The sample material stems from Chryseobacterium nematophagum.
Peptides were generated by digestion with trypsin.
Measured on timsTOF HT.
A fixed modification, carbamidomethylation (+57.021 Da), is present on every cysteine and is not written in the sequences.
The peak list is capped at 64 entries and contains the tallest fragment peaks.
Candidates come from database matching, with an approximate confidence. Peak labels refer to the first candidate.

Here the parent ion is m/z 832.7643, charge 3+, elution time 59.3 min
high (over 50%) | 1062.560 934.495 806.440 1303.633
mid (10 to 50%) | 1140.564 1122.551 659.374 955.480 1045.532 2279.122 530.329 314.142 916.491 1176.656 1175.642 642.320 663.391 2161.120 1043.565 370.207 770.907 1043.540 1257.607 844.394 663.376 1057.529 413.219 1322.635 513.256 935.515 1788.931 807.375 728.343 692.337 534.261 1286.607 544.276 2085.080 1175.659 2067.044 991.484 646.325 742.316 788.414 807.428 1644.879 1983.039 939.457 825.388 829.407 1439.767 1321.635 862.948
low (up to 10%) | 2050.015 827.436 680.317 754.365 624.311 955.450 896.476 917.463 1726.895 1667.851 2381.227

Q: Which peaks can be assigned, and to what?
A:
| m/z | ion |
|---|---|
| 530.329 | y5 |
| 659.374 | y6 |
| 806.440 | y7 |
| 934.495 | y8 |
| 1062.560 | y9 |
| 1175.642 | y10 |
| 1439.767 | y12 |
| 770.907 | y13++ |
| 827.436 | y14++ |
| 1983.039 | y17 |
| 314.142 | b3 |
| 413.219 | b4 |
| 642.320 | b6 |
| 1057.529 | b10 |
| 1321.635 | b12 |
| 917.463 | y8-NH3 |
| 1045.532 | y9-NH3 |
| 2067.044 | y18-NH3 |
| 624.311 | b6-H2O |
| 825.388 | b8-H2O |
| 939.457 | b9-NH3 |
| 1140.564 | b11-H2O |
| 1303.633 | b12-H2O |
| 370.207 | internal LQQ |
| 1322.635 | b12 isotope |

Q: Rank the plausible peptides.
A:
1. ANQVTQSNITTYLQQFQ(deam)NLGVK	confident

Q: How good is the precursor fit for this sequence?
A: Theoretical m/z = 832.7625, thus error = +2.2 ppm.

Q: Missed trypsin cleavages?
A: Zero missed sites.

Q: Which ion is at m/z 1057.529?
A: m/z 1057.529 = b10; the first 10 residues (ANQVTQSNIT), charge 1+.